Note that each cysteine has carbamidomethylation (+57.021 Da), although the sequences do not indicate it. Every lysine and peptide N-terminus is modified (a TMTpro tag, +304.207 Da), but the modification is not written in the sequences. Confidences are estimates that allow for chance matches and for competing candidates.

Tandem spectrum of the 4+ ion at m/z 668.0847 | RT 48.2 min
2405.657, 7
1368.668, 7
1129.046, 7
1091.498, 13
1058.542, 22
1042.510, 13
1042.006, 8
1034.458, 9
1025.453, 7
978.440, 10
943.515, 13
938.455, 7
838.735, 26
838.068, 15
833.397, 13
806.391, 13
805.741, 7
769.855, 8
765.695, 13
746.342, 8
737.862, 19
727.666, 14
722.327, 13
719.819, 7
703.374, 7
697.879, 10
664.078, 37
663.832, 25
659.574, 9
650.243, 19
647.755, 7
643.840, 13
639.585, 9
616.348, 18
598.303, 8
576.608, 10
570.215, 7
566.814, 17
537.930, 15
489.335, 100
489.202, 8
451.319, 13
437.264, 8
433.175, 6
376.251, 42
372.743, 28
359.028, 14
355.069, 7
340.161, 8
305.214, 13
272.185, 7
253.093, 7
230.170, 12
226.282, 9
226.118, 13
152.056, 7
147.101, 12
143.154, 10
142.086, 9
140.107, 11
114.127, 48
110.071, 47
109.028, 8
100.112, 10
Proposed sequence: ALPQNDDHY(+79.97)VMQEHRK - 99%
Chemical formula: C100[13C]14H180N29[15N]4O36PS; Explained intensity: 53%; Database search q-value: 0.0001; Protein match: Activated CDC42 kinase 1 (TNK2, Q07912); Position in protein: 276-291; Organism: Homo sapiens; Precursor neutral mass: 2668.310 Da; Order not fixed by the main ion series: P3-Q4, N5-D6, M11-Q12, H14-R15
Identified fragments:
2405.657, 7 [n/a]
1368.668, 7 [n/a]
1129.046, 7 [n/a]
1091.498, 13 [n/a]
1058.542, 22 [b7]
1042.510, 13 [n/a]
1042.006, 8 [n/a]
1034.458, 9 [n/a]
1025.453, 7 [n/a]
978.440, 10 [y12²⁺]
943.515, 13 [b6]
938.455, 7 [n/a]
838.735, 26 [n/a]
838.068, 15 [n/a]
833.397, 13 [n/a]
806.391, 13 [y9²⁺]
805.741, 7 [n/a]
769.855, 8 [n/a]
765.695, 13 [n/a]
746.342, 8 [n/a]
737.862, 19 [y8²⁺]
727.666, 14 [y14³⁺]
722.327, 13 [n/a]
719.819, 7 [b9²⁺]
703.374, 7 [n/a]
697.879, 10 [n/a]
664.078, 37 [prec-NH3⁴⁺+i]
663.832, 25 [prec-NH3⁴⁺]
659.574, 9 [n/a]
650.243, 19 [n/a]
647.755, 7 [n/a]
643.840, 13 [n/a]
639.585, 9 [n/a]
616.348, 18 [y7²⁺]
598.303, 8 [b8²⁺]
576.608, 10 [n/a]
570.215, 7 [int PQNDD]
566.814, 17 [y6²⁺]
537.930, 15 [y9³⁺]
489.335, 100 [b2]
489.202, 8 [n/a]
451.319, 13 [y1]
437.264, 8 [y4²⁺]
433.175, 6 [n/a]
376.251, 42 [b1]
372.743, 28 [y3²⁺]
359.028, 14 [n/a]
355.069, 7 [n/a]
340.161, 8 [int PQN]
305.214, 13 [tag ion]
272.185, 7 [n/a]
253.093, 7 [int DH]
230.170, 12 [n/a]
226.282, 9 [n/a]
226.118, 13 [int PQ]
152.056, 7 [n/a]
147.101, 12 [n/a]
143.154, 10 [n/a]
142.086, 9 [n/a]
140.107, 11 [n/a]
114.127, 48 [n/a]
110.071, 47 [imm H]
109.028, 8 [n/a]
100.112, 10 [n/a]

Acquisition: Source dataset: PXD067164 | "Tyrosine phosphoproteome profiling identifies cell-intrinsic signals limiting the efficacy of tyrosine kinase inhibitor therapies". The sample was sourced from Homo sapiens. Sample details: material: cultured cancer cells; medium: RPMI-1640 with 10% FBS; extract: phosphotyrosine peptide immunoprecipitation then Fe-NTA enrichment. Proteins were subjected to digestion with trypsin. Precursors were fragmented using HCD; instrument: Orbitrap Exploris 480.